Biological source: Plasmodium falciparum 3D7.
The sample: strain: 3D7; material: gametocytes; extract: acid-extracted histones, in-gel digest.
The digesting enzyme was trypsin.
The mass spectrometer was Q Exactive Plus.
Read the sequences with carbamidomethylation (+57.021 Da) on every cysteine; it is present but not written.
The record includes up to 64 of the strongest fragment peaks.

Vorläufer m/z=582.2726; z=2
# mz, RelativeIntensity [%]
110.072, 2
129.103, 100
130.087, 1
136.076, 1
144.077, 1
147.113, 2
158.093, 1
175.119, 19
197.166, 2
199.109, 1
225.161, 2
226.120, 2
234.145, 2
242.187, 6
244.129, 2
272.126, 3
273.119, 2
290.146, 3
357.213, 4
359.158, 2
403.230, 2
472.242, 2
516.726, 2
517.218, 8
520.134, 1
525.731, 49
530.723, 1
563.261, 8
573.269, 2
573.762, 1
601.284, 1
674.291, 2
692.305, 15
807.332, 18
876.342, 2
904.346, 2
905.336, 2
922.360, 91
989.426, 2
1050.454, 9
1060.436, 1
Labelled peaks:
| m/z | ion |
|---|---|
| 175.119 | y1 +R |
| 290.146 | y2 +D |
| 403.230 | y3 +I |
| 563.261 | y4 +C |
| 692.305 | y5 +E |
| 807.332 | y6 +D |
| 922.360 | y7 +D |
| 1050.454 | y8 +K |
| 525.731 | y8²⁺ |
| 242.187 | b2 +IK |
| 357.213 | b3 +D |
| 472.242 | b4 +D |
| 601.284 | b5 +E |
| 989.426 | b8 +CID |
| 158.093 | y1-NH3 |
| 273.119 | y2-NH3 |
| 674.291 | y5-H2O |
| 904.346 | y7-H2O |
| 905.336 | y7-NH3 |
| 516.726 | y8-H2O²⁺ |
| 517.218 | y8-NH3²⁺ |
| 225.161 | b2-NH3 |
| 573.269 | prec-H2O²⁺ |
| 573.762 | prec-NH3²⁺ |
| 244.129 | internal KD |
| 359.158 | internal KDD |
| 520.134 | internal DDEC |
Top candidate: IKDDECIDR - 0.99
PTMs: only the fixed ones; Molecular formula: C46H78N14O19S; Mass error: +1.6 ppm; Intensity explained: 68%; Bonds covered: 8 of 8; Precursor neutral mass: 1162.531 Da; Stretches of unproven order: none